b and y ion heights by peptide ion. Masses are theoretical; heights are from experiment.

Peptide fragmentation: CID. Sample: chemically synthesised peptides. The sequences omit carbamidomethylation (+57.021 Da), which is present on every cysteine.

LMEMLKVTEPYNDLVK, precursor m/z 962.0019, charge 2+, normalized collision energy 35
```text
> 359.27;6 y3
> 374.17;10 b3
> 474.29;3 y4
> 489.25;1 y8++
> 505.21;13 b4
> 588.34;4 y5
> 589.31;1 y10++
> 618.30;21 b5
> 653.36;6 y11++
> 668.34;1 b11++
> 709.90;6 y12++
> 746.39;8 b6
> 751.40;3 y6
> 775.42;14 y13++
> 782.87;5 b13++
> 839.41;11 b14++
> 845.46;58 b7
> 848.45;96 y7
> 888.95;3 b15++
> 905.46;4 y15++
> 946.51;21 b8
> 977.49;21 y8
> 1075.55;52 b9
> 1078.54;100 y9
> 1177.61;83 y10
> 1305.70;42 y11
> 1335.67;2 b11
> 1418.79;11 y12
> 1449.71;2 b12
> 1549.83;3 y13
> 1564.74;7 b13
> 1677.82;4 b14
> 1678.87;6 y14
> 1776.89;6 b15
```

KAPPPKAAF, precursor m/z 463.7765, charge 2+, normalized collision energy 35
```text
> 166.09;2 y1
> 200.14;11 b2
> 315.68;2 y6++
> 364.21;100 y7++
> 381.24;5 b8++
> 399.73;4 y8++
> 533.31;2 y5
> 619.39;2 b6
> 630.36;8 y6
> 727.41;50 y7
> 798.45;23 y8
```

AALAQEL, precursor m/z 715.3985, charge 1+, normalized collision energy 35
```text
> 256.17;5 b3
> 261.14;2 y2
> 327.20;9 b4
> 389.20;13 y3
> 455.26;31 b5
> 460.24;12 y4
> 573.32;19 y5
> 584.30;100 b6
```

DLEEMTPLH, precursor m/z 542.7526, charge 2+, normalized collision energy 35
```text
> 156.08;6 y1
> 229.12;37 b2
> 269.16;3 y2
> 299.65;2 y5++
> 358.16;32 b3
> 364.18;2 y6++
> 366.21;100 y3
> 428.70;40 y7++
> 467.26;91 y4
> 485.24;8 y8++
> 487.20;43 b4
> 598.30;60 y5
> 618.24;46 b5
> 719.29;49 b6
> 727.34;77 y6
> 816.34;1 b7
> 856.39;65 y7
> 929.43;10 b8
```

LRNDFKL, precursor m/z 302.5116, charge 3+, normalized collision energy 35
```text
> 132.10;9 y1
> 192.62;6 b3++
> 204.14;6 y3++
> 250.13;48 b4++
> 260.20;30 y2
> 261.65;15 y4++
> 270.19;21 b2
> 318.67;9 y5++
> 384.24;18 b3
> 387.72;15 b6++
> 396.72;100 y6++
> 407.27;48 y3
> 499.26;12 b4
> 522.29;6 y4
```

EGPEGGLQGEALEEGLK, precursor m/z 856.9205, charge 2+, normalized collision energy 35
```text
> 284.12;4 b3
> 317.22;5 y3
> 413.17;2 b4
> 444.74;3 y8++
> 446.26;12 y4
> 470.19;1 b5
> 527.21;1 b6
> 575.30;22 y5
> 622.33;21 y12++
> 640.29;6 b7
> 650.84;2 y13++
> 688.39;17 y6
> 759.42;28 y7
> 763.89;45 y15++
> 768.35;11 b8
> 792.40;5 y16++
> 825.37;4 b9
> 888.47;10 y8
> 945.49;100 y9
> 954.42;6 b10
> 1025.45;5 b11
> 1073.55;53 y10
> 1138.54;6 b12
> 1186.63;12 y11
> 1243.65;22 y12
> 1267.58;6 b13
> 1300.67;33 y13
> 1396.62;5 b14
> 1429.72;1 y14
> 1453.64;2 b15
> 1566.73;5 b16
```

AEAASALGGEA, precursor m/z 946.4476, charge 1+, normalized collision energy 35
```text
> 343.16;1 b4
> 446.22;2 y5
> 501.23;4 b6
> 604.29;5 y7
> 614.31;12 b7
> 671.34;11 b8
> 675.33;4 y8
> 728.36;12 b9
> 857.40;100 b10
> 875.41;2 y10
```

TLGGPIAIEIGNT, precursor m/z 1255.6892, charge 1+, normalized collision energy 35
```text
> 404.21;2 y4
> 533.26;4 y5
> 539.32;4 b6
> 610.36;15 b7
> 646.34;7 y6
> 717.38;12 y7
> 723.44;39 b8
> 852.48;62 b9
> 927.51;20 y9
> 965.57;100 b10
> 984.54;20 y10
> 1022.59;38 b11
> 1041.56;48 y11
> 1136.63;85 b12
> 1154.64;4 y12
```

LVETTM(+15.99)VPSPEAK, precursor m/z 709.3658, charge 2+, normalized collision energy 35
```text
> 213.16;3 b2
> 218.15;3 y2
> 342.20;4 b3
> 443.25;3 b4
> 444.25;15 y4
> 531.28;5 y5
> 544.30;3 b5
> 603.29;20 y11++
> 628.33;100 y6
> 652.82;3 y12++
> 691.33;20 b6
> 727.40;25 y7
> 790.40;43 b7
> 874.43;18 y8
> 887.45;4 b8
> 974.49;10 b9
> 975.48;14 y9
> 1076.53;19 y10
> 1200.58;6 b11
> 1205.57;16 y11
> 1271.62;4 b12
```

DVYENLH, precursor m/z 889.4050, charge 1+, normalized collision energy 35
```text
> 269.16;4 y2
> 378.17;5 b3
> 383.20;14 y3
> 507.21;6 b4
> 512.25;9 y4
> 621.25;21 b5
> 675.31;28 y5
> 734.34;100 b6
> 774.38;24 y6
```

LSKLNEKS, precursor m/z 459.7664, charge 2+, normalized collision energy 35
```text
> 201.12;23 b2
> 234.14;14 y2
> 239.12;2 y4++
> 295.66;3 y5++
> 329.22;14 b3
> 343.20;17 b6++
> 359.71;58 y6++
> 363.19;8 y3
> 403.22;52 y7++
> 407.25;100 b7++
> 442.30;92 b4
> 477.23;14 y4
> 556.35;9 b5
> 590.31;29 y5
> 685.39;35 b6
> 718.41;29 y6
> 805.44;18 y7
> 813.48;25 b7
```

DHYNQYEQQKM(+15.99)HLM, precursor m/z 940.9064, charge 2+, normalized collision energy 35
```text
> 400.20;8 y3
> 416.16;16 b3
> 530.20;6 b4
> 547.24;10 y4
> 612.28;4 y9++
> 658.26;18 b5
> 675.33;12 y5
> 676.31;2 y10++
> 733.33;4 y11++
> 741.31;2 b11++
> 803.39;12 y6
> 809.84;35 b12++
> 814.86;37 y12++
> 821.32;22 b6
> 866.38;100 b13++
> 883.39;94 y13++
> 950.36;16 b7
> 1060.49;16 y8
> 1078.42;16 b8
> 1206.48;29 b9
> 1223.55;27 y9
> 1334.58;22 b10
> 1351.61;6 y10
> 1465.66;16 y11
> 1481.61;4 b11
> 1628.72;4 y12
```

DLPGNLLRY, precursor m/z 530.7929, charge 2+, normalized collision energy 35
```text
> 182.08;7 y1
> 229.12;3 b2
> 326.17;4 b3
> 338.18;4 y2
> 383.19;2 b4
> 416.74;100 y7++
> 440.26;16 b8++
> 451.27;5 y3
> 473.28;2 y8++
> 497.24;2 b5
> 610.32;4 b6
> 723.40;2 b7
> 735.41;1 y6
> 832.47;8 y7
> 879.50;10 b8
```